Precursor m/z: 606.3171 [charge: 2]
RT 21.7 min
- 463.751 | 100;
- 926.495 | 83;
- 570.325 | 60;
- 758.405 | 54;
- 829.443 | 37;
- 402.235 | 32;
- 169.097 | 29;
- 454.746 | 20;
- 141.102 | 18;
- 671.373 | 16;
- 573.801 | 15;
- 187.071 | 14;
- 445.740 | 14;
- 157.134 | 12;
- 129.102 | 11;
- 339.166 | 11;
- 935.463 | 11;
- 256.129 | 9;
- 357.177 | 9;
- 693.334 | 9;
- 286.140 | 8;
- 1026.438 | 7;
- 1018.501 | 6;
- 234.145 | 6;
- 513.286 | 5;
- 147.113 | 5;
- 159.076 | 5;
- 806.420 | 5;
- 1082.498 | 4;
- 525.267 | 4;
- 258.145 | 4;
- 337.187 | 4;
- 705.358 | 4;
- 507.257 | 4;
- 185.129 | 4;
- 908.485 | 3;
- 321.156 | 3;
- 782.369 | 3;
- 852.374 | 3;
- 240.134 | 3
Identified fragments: 129.102: y1-H2O, 141.102: internal PA-CO, 147.113: y1, 159.076: a2, 169.097: internal PA, 187.071: b2, 234.145: y2, 240.134: internal APA, 256.129: internal PAS, 258.145: a3, 286.140: b3, 337.187: internal PAPA, 357.177: internal PAST, 402.235: y4, 454.746: y10-H2O²⁺, 463.751: y10²⁺, 513.286: y11²⁺, 525.267: internal PASTPA, 570.325: y6, 671.373: y7, 758.405: y8, 829.443: y9, 908.485: y10-H2O, 926.495: y10
Sequence: ADVPASTPAPASK
P(correct): 99%
PTMs: none; Formula: C52H86N14O19; Mass error: +0.2 ppm; Share of listed intensity explained: 83%; Backbone bonds with an ion: 9 of 12; Source protein: Protease (SMUL_2671, A0AA86AQF8); Position in protein: 18-30; Precursor neutral mass: 1210.620 Da; Specificity: one end was not made by the enzyme

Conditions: Organisms in this study: Sulfurospirillum multivorans and Sulfurospirillum cavolei NBRC 109482. Conditions of this sample: material: cells; extract: crude extract, short SDS gel cleanup. The digest was prepared with trypsin. Fragmentation: HCD; instrument: Orbitrap Fusion.